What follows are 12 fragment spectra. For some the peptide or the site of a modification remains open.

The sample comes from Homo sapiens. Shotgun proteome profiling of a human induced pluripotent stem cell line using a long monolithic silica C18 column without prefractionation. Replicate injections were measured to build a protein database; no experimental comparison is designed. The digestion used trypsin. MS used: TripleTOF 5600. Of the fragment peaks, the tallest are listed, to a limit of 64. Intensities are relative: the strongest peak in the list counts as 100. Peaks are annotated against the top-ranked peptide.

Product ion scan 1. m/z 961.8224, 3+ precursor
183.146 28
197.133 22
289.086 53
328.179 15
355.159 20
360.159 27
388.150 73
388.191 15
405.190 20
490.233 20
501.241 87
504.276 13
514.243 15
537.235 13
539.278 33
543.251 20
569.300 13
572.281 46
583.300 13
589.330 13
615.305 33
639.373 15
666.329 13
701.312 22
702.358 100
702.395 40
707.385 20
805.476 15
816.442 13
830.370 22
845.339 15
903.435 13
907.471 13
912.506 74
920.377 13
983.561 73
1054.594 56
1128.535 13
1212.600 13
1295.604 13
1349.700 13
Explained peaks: 289.086 b2, 360.159 a3, 388.150 b3, 501.241 b4, 504.276 y4, 572.281 b5, 701.312 b6, 702.358 y6, 830.370 b7, 912.506 y8, 1054.594 y10
Peptide call: [Acetyl]-MDVLAEEFGNLTPEQLAAPIPTVEEK
How sure: strong
Matched intensity: 49%

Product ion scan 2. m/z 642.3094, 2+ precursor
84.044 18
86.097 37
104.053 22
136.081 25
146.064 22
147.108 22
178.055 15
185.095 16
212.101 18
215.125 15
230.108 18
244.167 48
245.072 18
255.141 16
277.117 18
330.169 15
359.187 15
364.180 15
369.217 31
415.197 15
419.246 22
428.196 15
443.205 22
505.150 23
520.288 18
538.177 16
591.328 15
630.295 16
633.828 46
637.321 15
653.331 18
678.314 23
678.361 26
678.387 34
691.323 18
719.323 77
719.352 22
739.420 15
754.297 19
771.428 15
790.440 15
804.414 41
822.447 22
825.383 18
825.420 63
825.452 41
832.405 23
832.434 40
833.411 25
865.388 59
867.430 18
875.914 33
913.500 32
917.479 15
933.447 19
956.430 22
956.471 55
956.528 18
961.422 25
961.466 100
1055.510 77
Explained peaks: 84.044 a1, 104.053 imm(M), 185.095 a2, 255.141 y2-NH3, 419.246 y3, 520.288 y4, 591.328 y5, 678.361 y6, 825.420 y7, 865.388 b8
Peptide call: [Gln->pyro-Glu]-QTVM[Oxidation]FSATFPR
How sure: very strong
Matched intensity: 17%

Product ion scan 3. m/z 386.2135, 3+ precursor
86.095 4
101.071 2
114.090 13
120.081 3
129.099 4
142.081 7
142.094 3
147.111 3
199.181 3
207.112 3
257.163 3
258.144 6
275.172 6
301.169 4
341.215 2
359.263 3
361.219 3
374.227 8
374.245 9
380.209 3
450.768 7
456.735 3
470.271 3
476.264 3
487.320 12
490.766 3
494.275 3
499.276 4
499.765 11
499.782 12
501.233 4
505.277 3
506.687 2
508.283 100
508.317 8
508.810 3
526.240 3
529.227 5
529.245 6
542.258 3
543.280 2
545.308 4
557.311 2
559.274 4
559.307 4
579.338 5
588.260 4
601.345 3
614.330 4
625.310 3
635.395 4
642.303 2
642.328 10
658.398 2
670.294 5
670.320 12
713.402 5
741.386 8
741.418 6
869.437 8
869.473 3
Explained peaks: 86.095 imm(L/I), 101.071 imm(Q), 114.090 a1, 147.111 y1, 207.112 b3²⁺, 257.163 y2-H2O, 258.144 y2-NH3, 275.172 y2, 374.245 y3, 380.209 prec-H2O³⁺, 450.768 y7²⁺, 499.276 y8-H2O²⁺, 499.765 y8-NH3²⁺, 508.283 y8²⁺, 542.258 b4, 670.320 b5
Peptide call: [Acetyl]-VDREQLVQK
How sure: very strong
Matched intensity: 49%

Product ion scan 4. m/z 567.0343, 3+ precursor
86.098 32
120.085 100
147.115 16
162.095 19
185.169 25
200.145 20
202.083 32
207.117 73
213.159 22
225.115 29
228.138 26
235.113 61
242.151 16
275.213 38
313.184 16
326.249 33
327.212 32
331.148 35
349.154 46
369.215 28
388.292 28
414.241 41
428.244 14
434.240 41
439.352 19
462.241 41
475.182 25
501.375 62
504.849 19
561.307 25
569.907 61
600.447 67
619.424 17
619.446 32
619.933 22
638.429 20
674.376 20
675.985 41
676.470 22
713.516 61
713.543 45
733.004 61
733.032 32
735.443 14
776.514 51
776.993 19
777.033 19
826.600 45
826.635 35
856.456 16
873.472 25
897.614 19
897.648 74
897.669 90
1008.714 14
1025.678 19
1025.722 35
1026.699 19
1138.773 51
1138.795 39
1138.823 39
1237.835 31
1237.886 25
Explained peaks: 86.098 imm(L/I), 147.115 y1, 202.083 internal SN, 207.117 a2, 213.159 internal LV, 242.151 internal LQ, 275.213 y2, 349.154 b3, 388.292 y3, 434.240 a4, 462.241 b4, 501.375 y4, 504.849 y9-NH3²⁺, 561.307 b5, 569.907 y10²⁺, 600.447 y5, 619.424 y11²⁺, 674.376 b6, 675.985 y12²⁺, 713.516 y6, 733.004 y13²⁺, 776.514 y14²⁺, 776.993 b14²⁺, 826.600 y7, 856.456 b8-NH3, 873.472 b8, 897.648 y8, 1025.722 y9, 1138.795 y10
Peptide call: FSNLVLQALLVLLKK
How sure: very strong
Matched intensity: 51%

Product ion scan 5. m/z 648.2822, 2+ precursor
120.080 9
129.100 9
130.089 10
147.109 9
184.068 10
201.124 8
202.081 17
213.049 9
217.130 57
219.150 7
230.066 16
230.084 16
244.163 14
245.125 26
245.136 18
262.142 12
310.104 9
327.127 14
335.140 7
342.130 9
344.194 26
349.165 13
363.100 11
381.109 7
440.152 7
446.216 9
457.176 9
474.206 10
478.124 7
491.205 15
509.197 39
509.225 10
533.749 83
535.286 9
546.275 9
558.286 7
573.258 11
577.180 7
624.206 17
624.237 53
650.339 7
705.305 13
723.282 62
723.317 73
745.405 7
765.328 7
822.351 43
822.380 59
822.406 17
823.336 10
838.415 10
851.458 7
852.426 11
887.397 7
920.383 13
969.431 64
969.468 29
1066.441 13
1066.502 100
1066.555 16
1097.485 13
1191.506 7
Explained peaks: 120.080 imm(F), 130.089 y1-NH3, 202.081 a2, 213.049 b2-NH3, 262.142 y2, 310.104 b3-NH3, 327.127 b3, 349.165 y3, 363.100 internal DC[Carbamidomethyl]S, 457.176 b4-NH3, 474.206 b4, 478.124 internal DC[Carbamidomethyl]SD, 509.197 y4, 533.749 y9²⁺, 573.258 b5, 624.237 y5, 822.380 y7, 969.431 y8, 1066.502 y9
Peptide call: NDPFVVDC[Carbamidomethyl]SDK
How sure: very strong
Matched intensity: 44%

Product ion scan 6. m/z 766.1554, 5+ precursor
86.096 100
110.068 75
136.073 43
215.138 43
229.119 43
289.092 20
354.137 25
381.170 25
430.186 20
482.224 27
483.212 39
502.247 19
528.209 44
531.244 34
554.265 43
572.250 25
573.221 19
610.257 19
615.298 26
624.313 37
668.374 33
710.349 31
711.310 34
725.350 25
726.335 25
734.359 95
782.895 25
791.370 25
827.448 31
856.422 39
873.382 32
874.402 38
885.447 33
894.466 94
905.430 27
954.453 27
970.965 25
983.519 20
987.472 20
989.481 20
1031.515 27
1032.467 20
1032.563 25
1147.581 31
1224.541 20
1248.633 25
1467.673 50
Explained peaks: 86.096 imm(L/I), 136.073 imm(Y), 483.212 b6-H2O, 554.265 b7-H2O, 615.298 y10-H2O²⁺, 624.313 y10²⁺, 725.350 y12-H2O²⁺, 734.359 y12²⁺, 856.422 y14²⁺, 894.466 y7, 1031.515 y8, 1467.673 y12
Peptide call: EGSGIGAIDSNLDWSHNFTNMLGYTDHQFTELTR
How sure: weak

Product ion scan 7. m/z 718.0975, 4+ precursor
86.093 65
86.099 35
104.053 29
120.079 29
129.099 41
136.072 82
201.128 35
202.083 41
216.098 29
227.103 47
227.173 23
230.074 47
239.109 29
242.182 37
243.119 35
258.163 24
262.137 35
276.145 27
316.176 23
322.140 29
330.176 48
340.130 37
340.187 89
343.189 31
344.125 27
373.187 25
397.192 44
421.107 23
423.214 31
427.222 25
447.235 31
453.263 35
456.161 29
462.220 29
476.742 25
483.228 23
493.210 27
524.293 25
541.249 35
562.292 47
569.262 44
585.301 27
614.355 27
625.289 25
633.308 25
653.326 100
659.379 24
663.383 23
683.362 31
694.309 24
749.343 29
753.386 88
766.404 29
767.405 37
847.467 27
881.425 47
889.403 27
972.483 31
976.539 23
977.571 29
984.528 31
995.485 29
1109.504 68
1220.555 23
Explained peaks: 86.099 imm(L/I), 104.053 imm(M), 120.079 imm(F), 202.083 a2, 230.074 b2, 322.140 internal SAY, 340.187 internal PEI, 344.125 internal NND, 569.262 b5, 653.326 y5, 753.386 b7, 766.404 y6, 881.425 y7, 995.485 y8, 1109.504 y9, 1220.555 y10-NH3
Peptide call: NDPEILAMTNLVSAYQNNDITEFEK
How sure: strong
Matched intensity: 33%

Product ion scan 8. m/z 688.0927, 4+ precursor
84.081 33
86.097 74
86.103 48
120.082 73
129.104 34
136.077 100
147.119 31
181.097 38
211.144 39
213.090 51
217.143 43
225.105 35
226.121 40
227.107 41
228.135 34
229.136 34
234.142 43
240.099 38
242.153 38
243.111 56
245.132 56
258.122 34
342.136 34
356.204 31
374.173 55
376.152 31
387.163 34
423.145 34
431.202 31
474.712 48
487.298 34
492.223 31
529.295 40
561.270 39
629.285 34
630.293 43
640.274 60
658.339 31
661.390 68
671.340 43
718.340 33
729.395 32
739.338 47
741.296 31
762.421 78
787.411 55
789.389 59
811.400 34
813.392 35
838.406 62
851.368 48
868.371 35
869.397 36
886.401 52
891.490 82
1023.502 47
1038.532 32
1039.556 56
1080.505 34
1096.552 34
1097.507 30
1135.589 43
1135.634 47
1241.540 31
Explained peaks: 84.081 imm(K-NH3), 86.097 imm(L/I), 120.082 imm(F), 136.077 imm(Y), 234.142 y2, 240.099 b2-H2O, 492.223 b9²⁺, 630.293 b11²⁺, 661.390 y6, 762.421 y7, 868.371 b8-H2O, 886.401 b8, 891.490 y8, 1038.532 y9, 1135.589 y10
Peptide call: EQNKPDSSPLYIQNPFETSLNISK
How sure: strong
Matched intensity: 29%

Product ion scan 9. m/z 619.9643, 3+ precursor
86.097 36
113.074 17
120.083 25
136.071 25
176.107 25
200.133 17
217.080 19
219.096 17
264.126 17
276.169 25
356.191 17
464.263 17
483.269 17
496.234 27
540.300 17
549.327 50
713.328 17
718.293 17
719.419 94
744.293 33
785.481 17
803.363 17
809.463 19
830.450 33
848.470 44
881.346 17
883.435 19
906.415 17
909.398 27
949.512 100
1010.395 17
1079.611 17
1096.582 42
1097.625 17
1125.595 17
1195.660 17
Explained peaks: 86.097 imm(L/I), 120.083 imm(F), 719.419 y6, 744.293 b7-H2O, 830.450 y7-H2O, 848.470 y7, 949.512 y8, 1010.395 b9, 1096.582 y9, 1195.660 y10
Peptide call: GMSEEEVFTEVANLFR
How sure: strong
Matched intensity: 46%

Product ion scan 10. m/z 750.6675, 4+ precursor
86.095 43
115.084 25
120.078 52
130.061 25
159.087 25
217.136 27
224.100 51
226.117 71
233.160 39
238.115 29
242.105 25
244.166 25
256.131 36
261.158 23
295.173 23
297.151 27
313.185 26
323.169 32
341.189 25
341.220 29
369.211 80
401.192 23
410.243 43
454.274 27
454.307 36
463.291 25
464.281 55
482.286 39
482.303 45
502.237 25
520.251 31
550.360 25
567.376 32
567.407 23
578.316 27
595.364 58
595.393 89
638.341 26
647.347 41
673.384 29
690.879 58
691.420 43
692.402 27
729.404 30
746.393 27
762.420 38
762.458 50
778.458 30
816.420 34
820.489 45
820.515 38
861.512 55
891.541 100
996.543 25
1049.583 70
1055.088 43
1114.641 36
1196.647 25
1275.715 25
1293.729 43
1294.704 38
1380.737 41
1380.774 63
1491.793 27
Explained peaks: 86.095 imm(L/I), 256.131 internal PSA, 341.220 a4, 369.211 b4, 410.243 internal LPQA, 454.307 a5, 463.291 y4, 464.281 b5-H2O, 482.303 b5, 578.316 y5, 595.393 b6, 638.341 y12-H2O²⁺, 647.347 y12²⁺, 673.384 y6-H2O, 690.879 y13²⁺, 746.393 y14-NH3²⁺, 820.489 b8, 861.512 y8, 891.541 b9, 1049.583 y10, 1055.088 y20²⁺, 1114.641 b12-H2O, 1196.647 y11, 1275.715 y12-H2O, 1293.729 y12, 1380.737 y13, 1491.793 y14-NH3
Peptide call: LPSALLPQAPGSVLFQSPFSTVALDTSKK
How sure: strong
Matched intensity: 49%

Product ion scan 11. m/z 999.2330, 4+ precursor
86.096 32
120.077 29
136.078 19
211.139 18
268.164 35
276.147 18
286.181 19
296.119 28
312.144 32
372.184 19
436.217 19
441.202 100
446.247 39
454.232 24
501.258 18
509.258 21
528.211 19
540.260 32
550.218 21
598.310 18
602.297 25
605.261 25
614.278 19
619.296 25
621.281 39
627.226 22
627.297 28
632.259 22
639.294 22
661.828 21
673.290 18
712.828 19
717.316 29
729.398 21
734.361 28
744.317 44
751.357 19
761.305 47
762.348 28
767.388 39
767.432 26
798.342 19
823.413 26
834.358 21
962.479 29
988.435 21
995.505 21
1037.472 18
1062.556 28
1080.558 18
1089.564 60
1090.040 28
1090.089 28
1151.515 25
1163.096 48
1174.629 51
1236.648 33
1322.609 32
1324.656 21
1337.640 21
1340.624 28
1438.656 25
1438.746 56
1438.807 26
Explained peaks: 86.096 imm(L/I), 136.078 imm(Y), 268.164 b3-H2O, 286.181 b3, 441.202 internal PVDE, 454.232 b5-NH3, 602.297 b6, 744.317 b7-H2O, 762.348 b7, 767.388 y13-H2O²⁺, 962.479 y8, 988.435 b9, 1080.558 y19-H2O²⁺, 1089.564 y19²⁺, 1151.515 b10, 1163.096 y20²⁺, 1174.629 y10, 1236.648 y21²⁺, 1438.746 y12
Peptide call: ATIANMC[Carbamidomethyl]PEYGATAAFFPVDEVSITYLVQTGRDEEK
How sure: weak

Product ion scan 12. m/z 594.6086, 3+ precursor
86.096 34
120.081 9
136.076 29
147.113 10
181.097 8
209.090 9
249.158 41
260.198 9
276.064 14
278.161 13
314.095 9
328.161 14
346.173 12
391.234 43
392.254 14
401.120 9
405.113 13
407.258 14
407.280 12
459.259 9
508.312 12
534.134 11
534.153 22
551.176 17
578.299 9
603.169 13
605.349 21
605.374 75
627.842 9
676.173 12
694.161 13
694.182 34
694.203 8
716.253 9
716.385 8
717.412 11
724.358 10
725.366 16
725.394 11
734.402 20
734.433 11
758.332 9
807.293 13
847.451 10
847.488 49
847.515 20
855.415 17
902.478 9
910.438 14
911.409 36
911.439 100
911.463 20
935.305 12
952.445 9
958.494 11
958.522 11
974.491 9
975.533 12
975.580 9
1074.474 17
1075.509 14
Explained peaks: 86.096 imm(L/I), 120.081 imm(F), 147.113 y1, 260.198 y2, 276.064 b2, 346.173 internal PTF, 405.113 b3, 407.258 y3, 459.259 internal PTFI, 508.312 y4, 534.153 b4, 605.374 y5, 676.173 b5-H2O, 694.182 b5, 716.385 y6-H2O, 734.402 y6, 847.488 y7, 935.305 b7, 958.522 y8-NH3, 975.533 y8
Peptide call: DC[Carbamidomethyl]EEC[Carbamidomethyl]IQLEPTFIK
How sure: very strong
Matched intensity: 36%